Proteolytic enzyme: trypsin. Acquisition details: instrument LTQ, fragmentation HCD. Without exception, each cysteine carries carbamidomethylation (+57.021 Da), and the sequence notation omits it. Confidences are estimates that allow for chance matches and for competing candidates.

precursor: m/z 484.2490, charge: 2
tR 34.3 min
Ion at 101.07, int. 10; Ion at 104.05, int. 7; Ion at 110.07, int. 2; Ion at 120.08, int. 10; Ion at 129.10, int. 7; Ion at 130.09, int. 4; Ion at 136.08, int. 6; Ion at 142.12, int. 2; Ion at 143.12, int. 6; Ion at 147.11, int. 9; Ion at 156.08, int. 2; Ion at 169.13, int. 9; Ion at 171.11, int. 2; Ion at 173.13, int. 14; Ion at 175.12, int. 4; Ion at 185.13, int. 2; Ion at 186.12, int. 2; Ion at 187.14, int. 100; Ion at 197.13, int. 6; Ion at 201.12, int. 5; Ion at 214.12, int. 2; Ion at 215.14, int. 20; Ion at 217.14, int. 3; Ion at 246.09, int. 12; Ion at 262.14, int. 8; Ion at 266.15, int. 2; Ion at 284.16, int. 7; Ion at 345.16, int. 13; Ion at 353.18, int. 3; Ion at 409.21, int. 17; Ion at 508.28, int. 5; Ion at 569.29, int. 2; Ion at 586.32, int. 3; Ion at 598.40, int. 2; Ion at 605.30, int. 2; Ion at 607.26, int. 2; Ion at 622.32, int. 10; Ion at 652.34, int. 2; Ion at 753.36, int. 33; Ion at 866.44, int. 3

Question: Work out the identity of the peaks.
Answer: 147.11: y1 +K, 262.14: y2 +D, 409.21: y3 +F, 508.28: y4 +V, 622.32: y5 +N, 753.36: y6 +M, 866.44: y7 +L, 215.14: b2 +TL, 129.10: y1-H2O, 130.09: y1-NH3, 605.30: y5-NH3, 197.13: b2-H2O, 187.14: a2, 186.12: int. NV-CO, 214.12: int. NV, 246.09: int. MN, 345.16: int. MNV, 104.05: immonium M, 120.08: immonium F

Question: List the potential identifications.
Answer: TLMNVFDK
Probability correct: 0.99
Also possible: none

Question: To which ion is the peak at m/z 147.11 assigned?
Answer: Ion y1 is the peak at m/z 147.11: the last residue (K), charge 1+.

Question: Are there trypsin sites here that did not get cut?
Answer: Zero missed sites.